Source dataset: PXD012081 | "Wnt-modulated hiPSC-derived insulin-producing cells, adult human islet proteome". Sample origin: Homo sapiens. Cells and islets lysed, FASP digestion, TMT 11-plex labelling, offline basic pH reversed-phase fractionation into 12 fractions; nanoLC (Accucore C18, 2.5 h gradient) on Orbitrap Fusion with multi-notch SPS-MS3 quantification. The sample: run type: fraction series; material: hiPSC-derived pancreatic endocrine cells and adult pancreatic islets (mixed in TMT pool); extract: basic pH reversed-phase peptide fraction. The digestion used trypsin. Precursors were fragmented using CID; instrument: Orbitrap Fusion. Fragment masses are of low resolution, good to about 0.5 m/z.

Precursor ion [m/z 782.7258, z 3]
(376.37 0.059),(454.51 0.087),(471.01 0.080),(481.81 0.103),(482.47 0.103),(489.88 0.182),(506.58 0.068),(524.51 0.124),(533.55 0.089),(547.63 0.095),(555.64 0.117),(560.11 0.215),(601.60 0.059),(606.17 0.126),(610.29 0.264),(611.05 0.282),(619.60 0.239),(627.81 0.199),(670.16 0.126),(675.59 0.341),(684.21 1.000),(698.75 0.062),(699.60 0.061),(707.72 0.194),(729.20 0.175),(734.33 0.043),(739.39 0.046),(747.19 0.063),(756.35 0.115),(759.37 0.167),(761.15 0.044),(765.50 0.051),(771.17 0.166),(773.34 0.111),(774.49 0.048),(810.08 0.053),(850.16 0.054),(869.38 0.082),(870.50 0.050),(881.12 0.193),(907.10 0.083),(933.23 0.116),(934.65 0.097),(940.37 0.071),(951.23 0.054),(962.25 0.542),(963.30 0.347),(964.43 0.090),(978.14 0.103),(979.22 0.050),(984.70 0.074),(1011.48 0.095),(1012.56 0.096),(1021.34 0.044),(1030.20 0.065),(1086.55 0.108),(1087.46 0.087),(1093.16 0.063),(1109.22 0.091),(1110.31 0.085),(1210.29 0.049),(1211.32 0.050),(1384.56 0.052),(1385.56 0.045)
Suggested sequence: (+229.16)-GEVLQIAANQC(+57.02)C(+57.02)PEC(+57.02)VLR, strong, 90%
PTMs: a TMT 6/10/11-plex tag on the N-terminus, carbamidomethylation on C11, carbamidomethylation on C12 and carbamidomethylation on C15 | Formula: C94[13C]4H165N28[15N]O31S3 | Bonds covered: 9 of 17 | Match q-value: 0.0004 | Source protein: Extracellular matrix organizing protein FRAS1 (FRAS1, Q86XX4) | Location: 73-90 | Taxon: Homo sapiens | Observed mass: 2345.156 Da
Labelled peaks:
610.29  b4-18
611.05  y9^2
627.81  b10^2
707.72  b11^2
756.35  b5
773.34  y6
774.49  y6+i
869.38  b6
870.50  b6+i
933.23  y7
940.37  b7
1011.48  b8
1086.55  b17^2